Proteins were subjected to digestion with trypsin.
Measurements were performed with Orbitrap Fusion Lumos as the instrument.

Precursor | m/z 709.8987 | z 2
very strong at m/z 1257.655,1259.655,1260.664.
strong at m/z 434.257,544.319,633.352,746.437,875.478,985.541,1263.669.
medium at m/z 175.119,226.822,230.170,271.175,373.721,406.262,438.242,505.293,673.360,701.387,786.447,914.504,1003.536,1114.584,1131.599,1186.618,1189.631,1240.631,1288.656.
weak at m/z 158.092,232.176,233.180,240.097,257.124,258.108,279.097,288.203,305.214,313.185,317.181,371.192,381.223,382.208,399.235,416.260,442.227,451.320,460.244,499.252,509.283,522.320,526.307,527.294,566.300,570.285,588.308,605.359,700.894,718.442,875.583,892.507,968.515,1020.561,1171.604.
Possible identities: {"(tmtpro)-EAQIEQQLR": "99%"}
PTMs: a TMTpro tag on the N-terminus; Elemental formula: C54[13C]7H104N16[15N]2O20; Theoretical neutral mass: 1417.7850 Da; Intensity explained: 37%; Bonds covered: 8 of 8; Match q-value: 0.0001
Fragment matches: 158.092 = y1-17; 175.119 = y1; 271.175 = y2-17; 288.203 = y2; 305.214 = intact tag; 313.185 = internal-AQI; 371.192 = internal-QIE; 399.235 = y3-17; 406.262 = a1; 416.260 = y3; 434.257 = b1; 442.227 = internal-AQIE; 499.252 = internal-QIEQ; 505.293 = b2; 526.307 = y4-18; 527.294 = y4-17; 544.319 = y4; 605.359 = a3; 633.352 = b3; 673.360 = y5; 700.894 = p-18^2+; 701.387 = p-17^2+; 718.442 = a4; 746.437 = b4; 786.447 = y6; 875.478 = b5; 914.504 = y7; 968.515 = y8-17; 985.541 = y8; 1003.536 = b6; 1131.599 = b7